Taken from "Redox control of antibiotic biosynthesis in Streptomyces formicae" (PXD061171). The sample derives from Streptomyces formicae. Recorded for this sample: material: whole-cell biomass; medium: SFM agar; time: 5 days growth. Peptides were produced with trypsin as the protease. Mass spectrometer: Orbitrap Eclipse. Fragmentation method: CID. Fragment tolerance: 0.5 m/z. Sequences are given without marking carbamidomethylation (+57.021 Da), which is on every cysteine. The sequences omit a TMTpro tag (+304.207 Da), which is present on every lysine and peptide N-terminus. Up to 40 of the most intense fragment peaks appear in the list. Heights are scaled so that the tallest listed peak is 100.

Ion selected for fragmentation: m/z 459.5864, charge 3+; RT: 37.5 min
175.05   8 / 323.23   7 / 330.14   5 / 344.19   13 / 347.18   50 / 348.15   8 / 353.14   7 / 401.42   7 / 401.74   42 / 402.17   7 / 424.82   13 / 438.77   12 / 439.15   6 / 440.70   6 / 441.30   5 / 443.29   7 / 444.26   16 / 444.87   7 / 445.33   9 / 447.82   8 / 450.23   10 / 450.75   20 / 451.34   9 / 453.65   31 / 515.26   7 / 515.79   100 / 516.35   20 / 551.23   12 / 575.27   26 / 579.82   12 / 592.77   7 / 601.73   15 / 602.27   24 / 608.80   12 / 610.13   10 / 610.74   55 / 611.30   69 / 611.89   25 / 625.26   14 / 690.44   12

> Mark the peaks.
175.05 (y1 +R), 347.18 (y3 +AT), 575.27 (y5 +LD), 690.44 (y6 +D), 344.19 (b3++ +RPE), 401.74 (b4++ +D), 515.79 (b6++ +LD), 551.23 (b7++ +A), 602.27 (b8++ +T), 330.14 (y3-NH3), 592.77 (b8-H2O++), 453.65 (parent-H2O+++)

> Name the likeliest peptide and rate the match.
- RPEDLDATR, probability 0.99

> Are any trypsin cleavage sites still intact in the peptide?
None present.

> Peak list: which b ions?
b3, b4, b6, b7 and b8.

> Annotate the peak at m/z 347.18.
m/z: 347.18 | Ion: y3 | Description: the last 3 residues (ATR), charge 1+

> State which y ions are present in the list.
y1, y3, y5 and y6.